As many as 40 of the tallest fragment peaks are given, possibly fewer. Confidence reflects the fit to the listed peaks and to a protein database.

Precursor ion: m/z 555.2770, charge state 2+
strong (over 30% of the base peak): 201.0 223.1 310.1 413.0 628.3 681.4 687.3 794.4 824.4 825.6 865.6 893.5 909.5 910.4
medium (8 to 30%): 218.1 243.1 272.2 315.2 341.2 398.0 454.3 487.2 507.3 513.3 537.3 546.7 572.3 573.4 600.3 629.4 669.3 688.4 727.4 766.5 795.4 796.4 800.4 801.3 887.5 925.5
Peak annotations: 201.0 -> b2, 223.1 -> y2, 310.1 -> y3, 315.2 -> b3, 572.3 -> b5, 669.3 -> b6-H2O, 687.3 -> b6, 688.4 -> b6 M+1, 795.4 -> y7, 800.4 -> b7, 887.5 -> b8, 909.5 -> y8, 910.4 -> y8 M+1
Best candidate: SLNKEDLSGF
Est. probability: 0.99
Chemical formula: C48H76N12O18; Calculated mass: 1108.5401 Da; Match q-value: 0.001; Precursor neutral mass: 1108.539 Da; Peptide ends: one end was not made by the enzyme

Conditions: Material from Arabidopsis thaliana was analysed. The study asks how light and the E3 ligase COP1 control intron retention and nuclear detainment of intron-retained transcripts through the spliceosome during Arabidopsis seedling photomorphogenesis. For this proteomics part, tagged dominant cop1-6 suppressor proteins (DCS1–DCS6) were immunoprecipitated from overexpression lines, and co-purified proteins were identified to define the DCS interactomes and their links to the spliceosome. Sample details: genotype: DCS5 overexpression (YFP tag); treatment: immunoprecipitation bait DCS5 (YFP tag). Digestion was done with trypsin. Which instrument and fragmentation? Orbitrap Fusion and HCD. MS2 resolution: low (0.5 m/z tolerance).